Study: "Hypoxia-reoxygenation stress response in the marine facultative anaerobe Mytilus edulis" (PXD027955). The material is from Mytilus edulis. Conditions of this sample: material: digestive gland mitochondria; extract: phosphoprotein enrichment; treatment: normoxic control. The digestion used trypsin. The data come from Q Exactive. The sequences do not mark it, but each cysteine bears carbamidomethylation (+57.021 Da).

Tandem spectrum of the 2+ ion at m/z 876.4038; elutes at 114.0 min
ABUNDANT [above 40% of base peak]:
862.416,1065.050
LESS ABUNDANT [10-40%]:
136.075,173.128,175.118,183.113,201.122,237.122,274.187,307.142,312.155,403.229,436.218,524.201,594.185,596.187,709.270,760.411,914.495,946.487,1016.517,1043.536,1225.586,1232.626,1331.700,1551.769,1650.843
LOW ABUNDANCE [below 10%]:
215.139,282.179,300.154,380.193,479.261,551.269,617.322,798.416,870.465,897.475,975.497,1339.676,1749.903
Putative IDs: {"YTYGYEIPVDMLCK": "strong"}
Modifications: only the fixed ones
Molecular formula: C80H118N16O24S2
Calculated monoisotopic mass: 1750.7946 Da
Precursor error: -0.9 ppm
Cleavages seen: 4 of 13
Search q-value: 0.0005
Measured neutral mass: 1750.793 Da
Marked peaks:
* 136.075 = Imm-Y
* 237.122 = a2+
* 307.142 = y2+
* 551.269 = y4+
* 862.416 = y7+
* 975.497 = y8+